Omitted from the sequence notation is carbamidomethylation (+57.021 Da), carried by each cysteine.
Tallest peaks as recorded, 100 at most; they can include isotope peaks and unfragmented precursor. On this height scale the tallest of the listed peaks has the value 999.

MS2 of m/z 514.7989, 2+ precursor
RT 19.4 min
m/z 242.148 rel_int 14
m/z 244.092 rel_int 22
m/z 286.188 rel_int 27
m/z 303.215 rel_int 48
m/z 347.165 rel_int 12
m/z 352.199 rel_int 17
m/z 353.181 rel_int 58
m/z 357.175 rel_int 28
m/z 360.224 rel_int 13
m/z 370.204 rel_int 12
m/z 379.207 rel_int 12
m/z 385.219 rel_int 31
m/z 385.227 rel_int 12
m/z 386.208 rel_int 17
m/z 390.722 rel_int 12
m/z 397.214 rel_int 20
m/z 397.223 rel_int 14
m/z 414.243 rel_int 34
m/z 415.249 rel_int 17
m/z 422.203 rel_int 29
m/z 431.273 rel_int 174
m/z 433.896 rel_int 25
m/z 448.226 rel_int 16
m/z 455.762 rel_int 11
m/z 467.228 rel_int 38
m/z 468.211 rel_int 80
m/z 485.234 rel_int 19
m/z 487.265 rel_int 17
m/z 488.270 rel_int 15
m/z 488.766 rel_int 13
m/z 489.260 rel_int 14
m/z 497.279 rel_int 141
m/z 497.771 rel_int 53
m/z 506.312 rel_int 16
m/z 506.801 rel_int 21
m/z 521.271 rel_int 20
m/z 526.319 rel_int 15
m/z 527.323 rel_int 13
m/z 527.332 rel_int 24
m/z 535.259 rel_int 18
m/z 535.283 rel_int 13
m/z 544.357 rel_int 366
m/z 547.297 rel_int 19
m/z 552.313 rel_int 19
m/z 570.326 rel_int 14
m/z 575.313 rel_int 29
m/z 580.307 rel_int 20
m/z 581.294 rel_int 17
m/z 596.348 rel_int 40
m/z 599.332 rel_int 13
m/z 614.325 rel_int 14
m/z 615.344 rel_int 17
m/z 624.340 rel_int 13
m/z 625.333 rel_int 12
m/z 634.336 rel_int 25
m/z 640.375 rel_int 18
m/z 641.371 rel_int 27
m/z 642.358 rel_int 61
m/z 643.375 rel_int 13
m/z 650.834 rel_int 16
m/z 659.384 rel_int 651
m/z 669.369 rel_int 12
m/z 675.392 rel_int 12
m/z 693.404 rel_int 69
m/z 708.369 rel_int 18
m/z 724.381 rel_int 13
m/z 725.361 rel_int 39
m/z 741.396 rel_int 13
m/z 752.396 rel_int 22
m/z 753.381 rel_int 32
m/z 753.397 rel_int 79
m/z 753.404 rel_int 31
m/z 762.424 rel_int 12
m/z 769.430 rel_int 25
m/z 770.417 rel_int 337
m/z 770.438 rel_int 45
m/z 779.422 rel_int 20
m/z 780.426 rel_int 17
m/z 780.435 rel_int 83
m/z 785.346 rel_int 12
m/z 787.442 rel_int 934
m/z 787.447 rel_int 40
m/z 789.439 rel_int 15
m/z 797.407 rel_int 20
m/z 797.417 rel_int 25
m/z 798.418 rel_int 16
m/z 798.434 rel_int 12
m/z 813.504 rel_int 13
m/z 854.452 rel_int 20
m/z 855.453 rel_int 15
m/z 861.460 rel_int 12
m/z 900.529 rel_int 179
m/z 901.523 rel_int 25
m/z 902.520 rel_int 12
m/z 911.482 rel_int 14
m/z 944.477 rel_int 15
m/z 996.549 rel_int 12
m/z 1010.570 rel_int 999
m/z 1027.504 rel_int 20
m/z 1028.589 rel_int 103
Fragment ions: y2 (303.215), y3 (431.273), y4 (544.357), y5 (659.384), y6 (787.442), y7 (900.529), b2 (242.148), b3 (370.204), b4 (485.234), y2-NH3 (286.188), y3-NH3 (414.243), y4-NH3 (527.332), y5-H2O (641.371), y5-NH3 (642.358), y6-H2O (769.430), y6-NH3 (770.417), y6-H2O²⁺ (385.219), b3-H2O (352.199), b3-NH3 (353.181), b4-H2O (467.228), b4-NH3 (468.211), b5-H2O (580.307), b5-NH3 (581.294), b6-H2O (708.369), parent (1028.589), internal QD (244.092), internal LQD (357.175), y3-NH3 iso1 (415.249)
Assignment: QLQDLQKR
Estimated confidence: 99%
Competing matches: none
PTMs: none
Molecular formula: C43H77N15O14
Calculated monoisotopic mass: 1027.5774 Da
Mass error: +5.6 ppm
Matched intensity: 56%
Backbone bonds with an ion: 6 of 7
Neutral mass: 1027.583 Da
Order taken from the database: K7-R8
Probable co-eluting peptide: SYSPVHNVK/2 at m/z 515.77, with y3 (360.224), y5 (596.348), y6 (693.404), y7 (780.435)

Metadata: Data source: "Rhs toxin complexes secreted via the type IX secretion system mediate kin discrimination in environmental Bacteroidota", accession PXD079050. Source species: Chryseobacterium nematophagum. Sample conditions: material: culture supernatant (secreted proteins); time: overnight culture; extract: TCA precipitation. Enzyme used for proteolysis: trypsin. Source instrument: timsTOF HT.